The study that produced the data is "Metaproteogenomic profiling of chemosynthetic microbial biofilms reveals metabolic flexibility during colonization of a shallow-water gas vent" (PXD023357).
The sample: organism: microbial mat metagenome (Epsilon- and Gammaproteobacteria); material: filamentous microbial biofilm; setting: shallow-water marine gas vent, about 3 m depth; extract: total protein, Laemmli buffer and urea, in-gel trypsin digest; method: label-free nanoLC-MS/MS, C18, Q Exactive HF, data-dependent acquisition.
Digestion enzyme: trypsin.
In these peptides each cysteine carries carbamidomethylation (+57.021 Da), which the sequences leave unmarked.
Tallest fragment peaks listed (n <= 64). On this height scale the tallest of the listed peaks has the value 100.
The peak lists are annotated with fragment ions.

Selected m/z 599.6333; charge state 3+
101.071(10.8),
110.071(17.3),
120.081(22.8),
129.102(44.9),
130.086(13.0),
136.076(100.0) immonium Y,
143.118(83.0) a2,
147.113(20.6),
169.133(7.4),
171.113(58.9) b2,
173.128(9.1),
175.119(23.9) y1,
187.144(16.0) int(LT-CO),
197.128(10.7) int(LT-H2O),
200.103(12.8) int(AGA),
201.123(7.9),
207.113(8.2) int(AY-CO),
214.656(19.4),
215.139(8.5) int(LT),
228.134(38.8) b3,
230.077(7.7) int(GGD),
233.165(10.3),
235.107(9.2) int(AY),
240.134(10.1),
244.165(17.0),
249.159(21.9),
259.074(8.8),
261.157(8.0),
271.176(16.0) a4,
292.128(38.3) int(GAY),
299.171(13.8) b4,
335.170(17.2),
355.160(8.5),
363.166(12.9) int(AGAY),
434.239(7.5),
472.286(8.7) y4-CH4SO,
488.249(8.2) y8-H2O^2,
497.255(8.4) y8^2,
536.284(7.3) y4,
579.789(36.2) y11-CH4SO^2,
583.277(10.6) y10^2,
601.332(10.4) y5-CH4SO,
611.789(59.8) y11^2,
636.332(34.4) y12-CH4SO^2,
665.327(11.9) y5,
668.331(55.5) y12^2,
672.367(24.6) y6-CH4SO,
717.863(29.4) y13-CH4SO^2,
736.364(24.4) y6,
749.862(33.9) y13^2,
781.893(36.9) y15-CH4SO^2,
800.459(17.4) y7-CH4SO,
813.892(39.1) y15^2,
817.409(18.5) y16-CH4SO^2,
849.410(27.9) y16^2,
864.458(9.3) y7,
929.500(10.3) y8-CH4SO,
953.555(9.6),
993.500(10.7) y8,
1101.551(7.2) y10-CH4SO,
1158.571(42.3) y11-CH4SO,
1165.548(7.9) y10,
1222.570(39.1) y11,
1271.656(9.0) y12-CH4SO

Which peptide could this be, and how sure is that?
VAGAYLGGDEKAEM[Oxidation]LTR
Confidence: secure, 99%